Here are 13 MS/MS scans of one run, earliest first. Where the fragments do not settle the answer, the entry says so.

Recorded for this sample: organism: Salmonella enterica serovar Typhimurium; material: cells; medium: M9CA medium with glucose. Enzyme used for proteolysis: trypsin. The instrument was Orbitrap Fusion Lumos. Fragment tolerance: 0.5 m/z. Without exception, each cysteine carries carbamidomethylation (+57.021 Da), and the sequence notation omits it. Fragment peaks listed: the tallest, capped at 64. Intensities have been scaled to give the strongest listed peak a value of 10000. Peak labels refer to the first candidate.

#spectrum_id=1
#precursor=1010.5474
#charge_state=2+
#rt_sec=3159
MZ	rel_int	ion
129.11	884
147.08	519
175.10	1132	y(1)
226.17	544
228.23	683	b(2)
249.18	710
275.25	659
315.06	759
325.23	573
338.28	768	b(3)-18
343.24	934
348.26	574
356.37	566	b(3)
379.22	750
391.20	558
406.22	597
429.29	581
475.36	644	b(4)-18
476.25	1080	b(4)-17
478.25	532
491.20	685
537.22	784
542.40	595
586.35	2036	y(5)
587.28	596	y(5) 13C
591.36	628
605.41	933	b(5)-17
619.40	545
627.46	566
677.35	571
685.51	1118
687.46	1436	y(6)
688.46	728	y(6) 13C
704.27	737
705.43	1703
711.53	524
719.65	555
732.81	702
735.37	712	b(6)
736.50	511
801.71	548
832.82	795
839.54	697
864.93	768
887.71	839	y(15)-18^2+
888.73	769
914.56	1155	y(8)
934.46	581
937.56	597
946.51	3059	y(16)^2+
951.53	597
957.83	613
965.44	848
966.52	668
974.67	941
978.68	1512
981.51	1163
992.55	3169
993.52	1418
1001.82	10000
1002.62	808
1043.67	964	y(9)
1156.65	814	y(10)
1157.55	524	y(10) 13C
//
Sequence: QVQHELKLENITPVQSR isolated at M+1 (prob. 0.45); alternatively QVQ(deam)HELKLENITPVQSR (prob. 0.10); alternatively QVQ(deam)HELKLENLTPVQSR (prob. 0.10)
Neutral mass: 2019.080 Da (M+1 peak)

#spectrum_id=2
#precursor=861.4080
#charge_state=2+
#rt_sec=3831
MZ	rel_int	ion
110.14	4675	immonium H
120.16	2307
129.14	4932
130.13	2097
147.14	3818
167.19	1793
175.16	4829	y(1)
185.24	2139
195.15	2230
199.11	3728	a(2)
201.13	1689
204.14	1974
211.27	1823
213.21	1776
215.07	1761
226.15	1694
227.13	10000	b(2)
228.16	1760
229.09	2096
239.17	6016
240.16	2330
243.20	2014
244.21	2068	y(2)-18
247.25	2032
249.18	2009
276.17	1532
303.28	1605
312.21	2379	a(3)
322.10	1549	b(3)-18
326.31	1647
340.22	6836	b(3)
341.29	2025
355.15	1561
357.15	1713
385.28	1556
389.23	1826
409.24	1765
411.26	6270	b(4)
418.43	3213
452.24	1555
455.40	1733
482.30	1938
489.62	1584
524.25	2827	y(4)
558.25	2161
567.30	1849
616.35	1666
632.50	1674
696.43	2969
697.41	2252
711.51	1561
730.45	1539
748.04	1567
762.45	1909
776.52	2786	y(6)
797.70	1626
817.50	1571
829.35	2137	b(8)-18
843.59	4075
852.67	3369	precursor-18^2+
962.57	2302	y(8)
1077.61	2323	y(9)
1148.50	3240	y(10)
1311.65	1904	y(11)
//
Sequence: (+26)-EAIAYADSVHDYVSR (prob. 0.85)
Modifications: an acetaldehyde adduct on the N-terminus | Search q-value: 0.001 | Neutral mass: 1720.801 Da

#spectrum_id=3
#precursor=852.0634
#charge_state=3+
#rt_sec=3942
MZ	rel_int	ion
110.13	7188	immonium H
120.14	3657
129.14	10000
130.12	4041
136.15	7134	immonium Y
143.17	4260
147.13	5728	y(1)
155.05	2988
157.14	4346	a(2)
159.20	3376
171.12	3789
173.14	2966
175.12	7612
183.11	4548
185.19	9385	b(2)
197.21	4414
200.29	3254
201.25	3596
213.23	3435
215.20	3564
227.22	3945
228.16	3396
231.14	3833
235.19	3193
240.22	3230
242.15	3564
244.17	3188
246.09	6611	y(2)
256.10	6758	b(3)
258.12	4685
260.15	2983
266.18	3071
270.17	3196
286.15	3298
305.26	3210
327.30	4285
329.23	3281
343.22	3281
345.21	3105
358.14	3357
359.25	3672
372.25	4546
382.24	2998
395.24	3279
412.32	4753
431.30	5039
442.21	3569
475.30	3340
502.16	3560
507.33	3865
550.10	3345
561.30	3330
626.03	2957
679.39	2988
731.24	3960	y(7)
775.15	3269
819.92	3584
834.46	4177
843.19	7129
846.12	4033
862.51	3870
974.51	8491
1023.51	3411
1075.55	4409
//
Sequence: IAAVAEDGEACVTYIGSDGAGHYVK isolated at M+1 (prob. 0.45)
Neutral mass: 2553.168 Da (M+1 peak)

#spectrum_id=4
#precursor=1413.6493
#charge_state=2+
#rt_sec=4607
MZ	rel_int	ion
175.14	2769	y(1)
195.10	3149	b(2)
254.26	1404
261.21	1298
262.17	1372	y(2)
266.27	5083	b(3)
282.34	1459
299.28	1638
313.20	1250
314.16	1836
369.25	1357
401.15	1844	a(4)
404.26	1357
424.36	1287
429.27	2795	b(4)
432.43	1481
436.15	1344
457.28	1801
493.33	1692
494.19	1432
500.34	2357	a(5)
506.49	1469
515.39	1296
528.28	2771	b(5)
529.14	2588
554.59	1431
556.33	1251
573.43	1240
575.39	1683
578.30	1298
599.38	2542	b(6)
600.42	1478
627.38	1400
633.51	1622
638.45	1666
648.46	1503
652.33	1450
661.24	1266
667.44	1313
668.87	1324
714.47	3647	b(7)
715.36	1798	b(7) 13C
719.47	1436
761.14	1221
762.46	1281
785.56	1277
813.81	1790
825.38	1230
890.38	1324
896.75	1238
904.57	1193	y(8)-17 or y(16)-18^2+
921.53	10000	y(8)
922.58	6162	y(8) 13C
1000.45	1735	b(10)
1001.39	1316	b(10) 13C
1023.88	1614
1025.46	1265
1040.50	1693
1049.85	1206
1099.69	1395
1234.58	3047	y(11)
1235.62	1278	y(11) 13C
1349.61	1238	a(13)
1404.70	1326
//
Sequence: GHAYVADNGDVMFDVPTDPTYGQLSR isolated at M+1 (prob. 0.98)
Modifications: none | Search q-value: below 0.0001 | Neutral mass: 2825.284 Da (M+1 peak)

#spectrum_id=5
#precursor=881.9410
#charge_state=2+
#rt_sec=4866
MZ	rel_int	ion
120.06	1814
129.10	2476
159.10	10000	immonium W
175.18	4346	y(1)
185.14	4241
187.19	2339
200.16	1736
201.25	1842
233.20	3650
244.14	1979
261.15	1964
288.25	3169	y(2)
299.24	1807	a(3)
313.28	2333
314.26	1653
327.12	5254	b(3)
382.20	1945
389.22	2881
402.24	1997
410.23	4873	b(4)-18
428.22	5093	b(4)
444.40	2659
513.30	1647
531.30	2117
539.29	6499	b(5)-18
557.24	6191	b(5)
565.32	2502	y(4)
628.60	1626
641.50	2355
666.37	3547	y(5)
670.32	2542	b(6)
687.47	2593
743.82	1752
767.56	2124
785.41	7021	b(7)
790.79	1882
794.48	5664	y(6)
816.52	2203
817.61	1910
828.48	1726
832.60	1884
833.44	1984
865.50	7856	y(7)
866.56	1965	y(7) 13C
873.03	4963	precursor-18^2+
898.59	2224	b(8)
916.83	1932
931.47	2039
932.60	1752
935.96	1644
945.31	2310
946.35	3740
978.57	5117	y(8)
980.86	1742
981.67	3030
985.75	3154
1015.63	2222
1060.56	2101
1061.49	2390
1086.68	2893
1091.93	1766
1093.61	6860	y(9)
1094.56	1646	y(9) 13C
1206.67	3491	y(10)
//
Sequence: (+26)-GGWTELDLAQTNYLR (prob. 0.90)
Modifications: an acetaldehyde adduct on the N-terminus | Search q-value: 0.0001 | Neutral mass: 1761.867 Da

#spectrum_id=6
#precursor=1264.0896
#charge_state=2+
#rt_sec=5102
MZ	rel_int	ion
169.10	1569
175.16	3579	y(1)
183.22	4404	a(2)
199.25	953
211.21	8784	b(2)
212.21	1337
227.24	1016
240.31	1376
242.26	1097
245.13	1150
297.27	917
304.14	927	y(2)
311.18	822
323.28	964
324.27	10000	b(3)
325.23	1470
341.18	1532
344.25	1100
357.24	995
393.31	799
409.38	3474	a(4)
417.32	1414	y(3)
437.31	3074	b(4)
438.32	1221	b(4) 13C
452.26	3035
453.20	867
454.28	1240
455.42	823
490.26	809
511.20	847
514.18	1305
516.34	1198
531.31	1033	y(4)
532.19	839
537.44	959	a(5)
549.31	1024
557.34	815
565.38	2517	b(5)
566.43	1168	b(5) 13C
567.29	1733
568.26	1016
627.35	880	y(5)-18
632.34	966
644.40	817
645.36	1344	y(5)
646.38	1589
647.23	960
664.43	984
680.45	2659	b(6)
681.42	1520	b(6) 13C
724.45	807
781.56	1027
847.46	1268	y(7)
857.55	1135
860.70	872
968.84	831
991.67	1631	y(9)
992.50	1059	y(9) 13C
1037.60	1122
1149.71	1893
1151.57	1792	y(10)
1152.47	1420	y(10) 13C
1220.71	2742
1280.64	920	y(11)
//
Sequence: IPLLQN(deam)GTFDFECGSTTNNLER (prob. 0.80); alternatively IPLLQ(deam)NGTFDFECGSTTNNLER (prob. 0.10)
These differ only in where the modification sits.
Neutral mass: 2526.165 Da

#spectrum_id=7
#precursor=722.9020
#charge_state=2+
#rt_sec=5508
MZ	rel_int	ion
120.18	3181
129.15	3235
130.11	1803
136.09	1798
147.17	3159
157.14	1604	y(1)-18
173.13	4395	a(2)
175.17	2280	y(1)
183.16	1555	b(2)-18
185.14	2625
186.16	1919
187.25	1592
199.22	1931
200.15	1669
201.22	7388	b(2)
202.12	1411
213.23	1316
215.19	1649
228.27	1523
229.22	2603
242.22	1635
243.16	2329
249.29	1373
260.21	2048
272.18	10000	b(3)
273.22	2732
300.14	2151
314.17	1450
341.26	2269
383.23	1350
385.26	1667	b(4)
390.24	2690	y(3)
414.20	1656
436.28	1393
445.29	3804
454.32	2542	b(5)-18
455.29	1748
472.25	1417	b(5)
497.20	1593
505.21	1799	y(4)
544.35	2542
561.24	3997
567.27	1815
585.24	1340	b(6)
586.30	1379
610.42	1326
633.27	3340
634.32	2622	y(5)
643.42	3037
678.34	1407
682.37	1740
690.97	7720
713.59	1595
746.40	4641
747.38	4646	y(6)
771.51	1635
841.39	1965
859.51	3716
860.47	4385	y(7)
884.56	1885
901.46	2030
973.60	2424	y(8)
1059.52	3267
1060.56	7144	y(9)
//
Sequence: SLAISLILQ(deam)DTNR (prob. 0.90)
Modifications: deamidation on Q9 | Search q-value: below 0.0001 | Neutral mass: 1443.789 Da

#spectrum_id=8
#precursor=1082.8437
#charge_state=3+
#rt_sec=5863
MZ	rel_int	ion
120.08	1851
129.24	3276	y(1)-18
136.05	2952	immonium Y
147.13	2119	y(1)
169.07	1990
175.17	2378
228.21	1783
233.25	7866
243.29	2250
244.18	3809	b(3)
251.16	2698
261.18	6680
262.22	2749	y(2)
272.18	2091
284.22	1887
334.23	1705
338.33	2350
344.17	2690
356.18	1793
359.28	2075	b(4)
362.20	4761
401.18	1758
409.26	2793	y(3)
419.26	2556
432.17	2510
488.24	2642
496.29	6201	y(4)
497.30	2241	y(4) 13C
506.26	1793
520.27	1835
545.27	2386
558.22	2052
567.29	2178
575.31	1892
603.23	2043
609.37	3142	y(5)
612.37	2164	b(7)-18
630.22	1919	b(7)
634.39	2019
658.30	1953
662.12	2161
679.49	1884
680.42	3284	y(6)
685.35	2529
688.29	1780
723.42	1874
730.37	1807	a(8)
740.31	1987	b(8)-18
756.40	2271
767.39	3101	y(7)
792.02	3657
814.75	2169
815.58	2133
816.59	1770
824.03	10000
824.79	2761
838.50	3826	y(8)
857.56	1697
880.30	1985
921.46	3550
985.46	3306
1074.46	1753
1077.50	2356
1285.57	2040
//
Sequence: GGEDGTLQGMLELLGLPYTGSGVM(diox)ASALSM(ox)DK (prob. 0.40)
Neutral mass: 3245.509 Da

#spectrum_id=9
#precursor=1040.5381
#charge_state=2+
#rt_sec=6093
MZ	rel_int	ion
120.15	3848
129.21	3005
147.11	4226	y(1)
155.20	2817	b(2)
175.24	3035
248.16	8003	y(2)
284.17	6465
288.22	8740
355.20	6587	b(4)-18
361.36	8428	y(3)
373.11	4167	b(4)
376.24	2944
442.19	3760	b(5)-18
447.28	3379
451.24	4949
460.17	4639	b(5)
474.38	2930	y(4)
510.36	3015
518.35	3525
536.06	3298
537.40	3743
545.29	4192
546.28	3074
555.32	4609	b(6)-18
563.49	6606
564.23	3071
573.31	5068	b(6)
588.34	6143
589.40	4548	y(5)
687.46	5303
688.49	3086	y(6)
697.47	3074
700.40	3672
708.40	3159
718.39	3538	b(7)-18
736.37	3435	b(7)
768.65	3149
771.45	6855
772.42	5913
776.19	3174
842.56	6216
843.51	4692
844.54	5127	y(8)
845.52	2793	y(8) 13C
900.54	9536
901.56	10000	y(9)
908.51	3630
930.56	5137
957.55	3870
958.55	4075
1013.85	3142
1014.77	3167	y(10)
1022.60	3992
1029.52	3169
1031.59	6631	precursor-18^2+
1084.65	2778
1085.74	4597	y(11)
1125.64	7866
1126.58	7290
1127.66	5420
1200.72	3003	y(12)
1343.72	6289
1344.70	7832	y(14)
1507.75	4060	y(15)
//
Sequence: GPMSSLYGSDALGGVVN(deam)IITK (prob. 0.60)
Neutral mass: 2079.062 Da

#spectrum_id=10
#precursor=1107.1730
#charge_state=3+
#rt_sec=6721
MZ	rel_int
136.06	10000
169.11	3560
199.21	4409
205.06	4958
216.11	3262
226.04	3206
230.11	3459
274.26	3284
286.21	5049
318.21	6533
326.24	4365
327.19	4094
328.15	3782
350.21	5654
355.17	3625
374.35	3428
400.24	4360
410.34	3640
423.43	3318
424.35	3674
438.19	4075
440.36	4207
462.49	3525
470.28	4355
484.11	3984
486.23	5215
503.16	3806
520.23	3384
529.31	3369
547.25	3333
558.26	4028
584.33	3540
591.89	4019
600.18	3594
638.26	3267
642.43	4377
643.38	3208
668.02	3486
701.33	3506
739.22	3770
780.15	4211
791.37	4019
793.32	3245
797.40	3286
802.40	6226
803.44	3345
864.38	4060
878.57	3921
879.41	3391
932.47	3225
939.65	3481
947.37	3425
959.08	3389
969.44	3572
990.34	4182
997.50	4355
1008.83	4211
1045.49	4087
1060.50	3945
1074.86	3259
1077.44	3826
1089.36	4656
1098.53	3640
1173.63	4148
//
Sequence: unassigned
Neutral mass: 3318.497 Da

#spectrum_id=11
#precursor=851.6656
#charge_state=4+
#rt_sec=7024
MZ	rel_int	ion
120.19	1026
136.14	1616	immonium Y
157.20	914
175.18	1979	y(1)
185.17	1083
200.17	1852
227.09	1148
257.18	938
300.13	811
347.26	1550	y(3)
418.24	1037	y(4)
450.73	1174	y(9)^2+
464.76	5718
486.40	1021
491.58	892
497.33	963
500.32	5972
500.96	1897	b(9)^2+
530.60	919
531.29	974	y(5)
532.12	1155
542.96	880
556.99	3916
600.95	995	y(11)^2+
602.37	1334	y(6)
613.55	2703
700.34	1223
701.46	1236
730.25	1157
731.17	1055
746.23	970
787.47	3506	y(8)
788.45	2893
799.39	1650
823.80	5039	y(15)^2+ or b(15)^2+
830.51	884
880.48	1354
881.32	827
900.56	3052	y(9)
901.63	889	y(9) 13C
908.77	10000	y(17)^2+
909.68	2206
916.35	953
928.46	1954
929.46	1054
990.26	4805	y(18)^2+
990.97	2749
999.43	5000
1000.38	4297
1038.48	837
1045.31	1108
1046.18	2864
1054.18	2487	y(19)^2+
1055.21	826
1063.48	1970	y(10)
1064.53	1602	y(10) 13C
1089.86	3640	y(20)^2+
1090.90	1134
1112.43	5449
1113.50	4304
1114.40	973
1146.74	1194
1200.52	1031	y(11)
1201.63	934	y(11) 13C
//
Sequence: (carb)-AEDRDAVEALLAQYGLADCVHYLGQALAGDR (prob. 0.50)
Neutral mass: 3402.633 Da

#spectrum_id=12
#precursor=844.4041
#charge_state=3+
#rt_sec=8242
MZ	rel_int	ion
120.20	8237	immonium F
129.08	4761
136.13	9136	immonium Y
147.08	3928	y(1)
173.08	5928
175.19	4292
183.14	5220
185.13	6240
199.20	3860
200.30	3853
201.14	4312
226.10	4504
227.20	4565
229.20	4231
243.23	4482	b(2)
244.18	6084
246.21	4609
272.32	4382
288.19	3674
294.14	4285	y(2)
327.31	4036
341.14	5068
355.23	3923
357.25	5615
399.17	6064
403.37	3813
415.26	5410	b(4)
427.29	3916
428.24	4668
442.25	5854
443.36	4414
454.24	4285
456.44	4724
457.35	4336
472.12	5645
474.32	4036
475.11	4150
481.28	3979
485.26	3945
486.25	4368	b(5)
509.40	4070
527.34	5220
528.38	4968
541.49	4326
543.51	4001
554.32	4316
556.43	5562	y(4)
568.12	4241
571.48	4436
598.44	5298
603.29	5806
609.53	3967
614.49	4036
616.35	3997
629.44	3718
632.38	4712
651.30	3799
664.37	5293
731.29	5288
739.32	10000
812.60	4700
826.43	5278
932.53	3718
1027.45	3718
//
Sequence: NQDGAVVGCTALCIETGEVVYFK isolated at M+1 (prob. 0.75)
Neutral mass: 2530.190 Da (M+1 peak)

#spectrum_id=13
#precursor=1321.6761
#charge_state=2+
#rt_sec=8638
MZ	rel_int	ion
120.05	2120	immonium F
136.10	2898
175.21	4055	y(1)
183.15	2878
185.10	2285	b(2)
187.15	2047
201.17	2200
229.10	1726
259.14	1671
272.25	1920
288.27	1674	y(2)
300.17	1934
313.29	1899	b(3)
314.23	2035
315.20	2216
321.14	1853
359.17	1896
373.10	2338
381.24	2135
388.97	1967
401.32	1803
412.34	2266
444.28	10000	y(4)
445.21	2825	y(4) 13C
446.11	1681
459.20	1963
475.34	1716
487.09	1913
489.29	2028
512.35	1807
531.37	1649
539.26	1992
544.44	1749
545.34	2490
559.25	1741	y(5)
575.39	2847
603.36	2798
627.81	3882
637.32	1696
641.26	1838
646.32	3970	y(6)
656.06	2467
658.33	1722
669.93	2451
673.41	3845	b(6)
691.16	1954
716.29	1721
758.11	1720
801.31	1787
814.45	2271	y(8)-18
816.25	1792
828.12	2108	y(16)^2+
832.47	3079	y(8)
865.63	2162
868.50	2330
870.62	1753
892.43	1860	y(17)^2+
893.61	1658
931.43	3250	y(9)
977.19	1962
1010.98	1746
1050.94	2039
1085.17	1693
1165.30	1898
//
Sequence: IAQFNVVSEAHN(deam)EGTIVSVSDGVIR (prob. 0.70); alternatively IAQFNVVSEAHNEGTIVSVSDGVIR isolated at M+1 (prob. 0.10); alternatively IAQFN(deam)VVSEAHNEGTIVSVSDGVIR (prob. 0.10); alternatively IAQ(deam)FNVVSEAHNEGTIVSVSDGVIR (prob. 0.05)
Neutral mass: 2641.338 Da